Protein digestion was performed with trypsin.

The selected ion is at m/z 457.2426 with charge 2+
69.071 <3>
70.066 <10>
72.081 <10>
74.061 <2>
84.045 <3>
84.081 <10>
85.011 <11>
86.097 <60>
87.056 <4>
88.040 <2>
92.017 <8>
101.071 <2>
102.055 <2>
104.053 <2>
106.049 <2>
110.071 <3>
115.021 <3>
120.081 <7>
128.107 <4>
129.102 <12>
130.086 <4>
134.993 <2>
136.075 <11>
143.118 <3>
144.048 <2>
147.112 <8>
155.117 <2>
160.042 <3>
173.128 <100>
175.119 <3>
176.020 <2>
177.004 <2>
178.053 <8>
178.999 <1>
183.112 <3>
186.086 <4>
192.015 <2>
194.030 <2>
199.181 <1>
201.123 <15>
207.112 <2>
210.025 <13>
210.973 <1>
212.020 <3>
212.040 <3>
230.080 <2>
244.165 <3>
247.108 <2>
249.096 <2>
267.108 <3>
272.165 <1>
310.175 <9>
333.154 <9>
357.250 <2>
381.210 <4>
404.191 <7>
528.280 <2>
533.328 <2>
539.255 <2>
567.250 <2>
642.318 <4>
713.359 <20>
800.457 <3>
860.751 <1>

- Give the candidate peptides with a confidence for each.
  SIANFAYK
Est. probability: 99%

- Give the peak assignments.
  84.081: imm(K-17), 86.097: imm(L/I), 87.056: imm(N), 120.081: imm(F), 129.102: y1-18, 130.086: y1-17, 136.075: imm(Y), 147.112: y1, 173.128: a2, 183.112: b2-18, 186.086: internal AN, 201.123: b2, 244.165: a3, 310.175: y2, 333.154: internal ANF, 381.210: y3, 404.191: internal ANFA, 528.280: y4, 642.318: y5, 713.359: y6

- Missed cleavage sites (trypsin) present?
  Missed cleavages: none.

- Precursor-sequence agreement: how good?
  Computed m/z 457.2425, giving +0.1 ppm error.

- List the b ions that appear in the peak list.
  b2.

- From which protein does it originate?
  Protein disulfide-isomerase 2-3 (PDIL2-3, O48773), residues 126 to 133.